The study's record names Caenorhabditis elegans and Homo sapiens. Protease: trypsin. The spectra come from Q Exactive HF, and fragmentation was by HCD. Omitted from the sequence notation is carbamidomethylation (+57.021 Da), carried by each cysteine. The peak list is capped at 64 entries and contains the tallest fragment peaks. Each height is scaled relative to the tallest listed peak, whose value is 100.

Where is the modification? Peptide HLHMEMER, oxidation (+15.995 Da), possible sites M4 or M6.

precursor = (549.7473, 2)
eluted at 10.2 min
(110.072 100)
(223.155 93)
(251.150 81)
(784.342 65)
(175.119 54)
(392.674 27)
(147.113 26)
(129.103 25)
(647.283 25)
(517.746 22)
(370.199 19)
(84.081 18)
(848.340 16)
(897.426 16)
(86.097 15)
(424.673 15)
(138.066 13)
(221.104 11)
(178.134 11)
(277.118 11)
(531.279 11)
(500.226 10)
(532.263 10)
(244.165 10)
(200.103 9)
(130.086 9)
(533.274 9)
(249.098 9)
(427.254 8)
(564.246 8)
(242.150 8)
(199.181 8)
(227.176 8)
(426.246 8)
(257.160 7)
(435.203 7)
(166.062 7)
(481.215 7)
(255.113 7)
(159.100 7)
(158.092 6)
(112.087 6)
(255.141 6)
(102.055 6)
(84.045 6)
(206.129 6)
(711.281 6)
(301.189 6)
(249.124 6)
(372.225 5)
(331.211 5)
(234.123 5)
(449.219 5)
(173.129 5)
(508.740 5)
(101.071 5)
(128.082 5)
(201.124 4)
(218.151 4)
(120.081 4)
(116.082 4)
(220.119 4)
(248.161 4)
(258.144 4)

y3 at 435.203 and y4 at 564.246 can be explained by M4 but not by M6. The modification lies on M4, hence HLHM(ox)EMER.

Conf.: 0.99
Assignments: Imm-E-H2O (84.045), Imm-L/I (86.097), Imm-E (102.055), Imm-H (110.072), Imm-R-NH3 (112.087), y1-NH3 (158.092), y1 (175.119), a2 (223.155), b2 (251.150), b3-H2O (370.199), y6-CH4SO^2+ (392.674), y6^2+ (424.673), y3 (435.203), y7-CH4SO^2+ (449.219), y7^2+ (481.215), prec-CH4SO^2+ (517.746), y4 (564.246), y5-CH4SO (647.283), y5 (711.281), y6-CH4SO (784.342), y6 (848.340), y7-CH4SO (897.426)